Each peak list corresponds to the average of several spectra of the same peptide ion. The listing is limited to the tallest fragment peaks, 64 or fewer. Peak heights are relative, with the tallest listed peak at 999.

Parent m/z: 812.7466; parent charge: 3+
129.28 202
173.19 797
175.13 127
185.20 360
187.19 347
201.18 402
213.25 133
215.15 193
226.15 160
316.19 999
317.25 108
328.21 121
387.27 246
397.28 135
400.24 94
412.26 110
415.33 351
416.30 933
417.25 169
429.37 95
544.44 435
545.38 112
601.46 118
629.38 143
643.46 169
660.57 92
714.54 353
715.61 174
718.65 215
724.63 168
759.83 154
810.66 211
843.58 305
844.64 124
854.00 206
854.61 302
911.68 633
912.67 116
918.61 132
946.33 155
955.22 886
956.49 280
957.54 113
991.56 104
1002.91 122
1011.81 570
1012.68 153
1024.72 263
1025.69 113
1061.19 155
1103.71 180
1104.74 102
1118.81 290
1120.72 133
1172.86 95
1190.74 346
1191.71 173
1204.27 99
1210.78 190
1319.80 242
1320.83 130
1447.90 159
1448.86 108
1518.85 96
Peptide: SIDVLSDSTAQESFLEAVKPSGR (confident)
Mods: none
Elemental formula: C104H170N28O39
Theoretical neutral mass: 2435.2180 Da
Explained peaks: 173.19 -> a2, 175.13 -> y1, 201.18 -> b2, 316.19 -> b3, 387.27 -> a4, 397.28 -> b4-H2O, 415.33 -> b4, 416.30 -> y4, 417.25 -> y4 iso1, 544.44 -> y5, 545.38 -> y5 iso1, 643.46 -> y6, 660.57 -> y12 2+, 714.54 -> y7, 715.61 -> y7 iso1, 724.63 -> y13 2+, 759.83 -> y14 2+, 810.66 -> y15 2+, 843.58 -> y8, 844.64 -> y8 iso1, 854.00 -> y16 2+, 911.68 -> y17 2+, 918.61 -> b9, 955.22 -> y18 2+, 1011.81 -> y19 2+, 1061.19 -> y20 2+, 1103.71 -> y10, 1104.74 -> y10 iso1, 1118.81 -> y21 2+, 1190.74 -> y11, 1191.71 -> y11 iso1, 1319.80 -> y12, 1320.83 -> y12 iso1, 1447.90 -> y13, 1448.86 -> y13 iso1, 1518.85 -> y14

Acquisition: The sample is from Zea mays. Fragmented using HCD. MS2 resolution: low (0.5 m/z tolerance).